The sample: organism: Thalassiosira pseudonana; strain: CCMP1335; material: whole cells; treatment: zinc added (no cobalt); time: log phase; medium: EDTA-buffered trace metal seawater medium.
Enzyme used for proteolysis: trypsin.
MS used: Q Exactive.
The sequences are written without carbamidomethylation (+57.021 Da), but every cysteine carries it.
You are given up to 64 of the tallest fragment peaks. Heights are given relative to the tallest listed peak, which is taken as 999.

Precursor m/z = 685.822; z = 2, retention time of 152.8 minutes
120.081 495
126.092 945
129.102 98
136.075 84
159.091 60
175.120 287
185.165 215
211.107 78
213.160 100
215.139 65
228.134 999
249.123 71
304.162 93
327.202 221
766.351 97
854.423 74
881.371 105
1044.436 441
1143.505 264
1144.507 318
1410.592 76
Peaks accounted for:
* 175.120 = y1
* 304.162 = y2
* 766.351 = y5
* 881.371 = y6
* 1044.436 = y7
* 1143.505 = y8
* 228.134 = b2
* 327.202 = b3
* 211.107 = b2-17
* 120.081 = Imm-F
* 136.075 = Imm-Y
* 159.091 = Imm-W
* 1144.507 = y8 13C
Suggested sequence: (ac)-GKVYDWFEER
Estimated probability: 98%
Molecular formula: C64H87N15O19
Theoretical neutral mass: 1369.6303 Da
Cleavages seen: 6 of 9
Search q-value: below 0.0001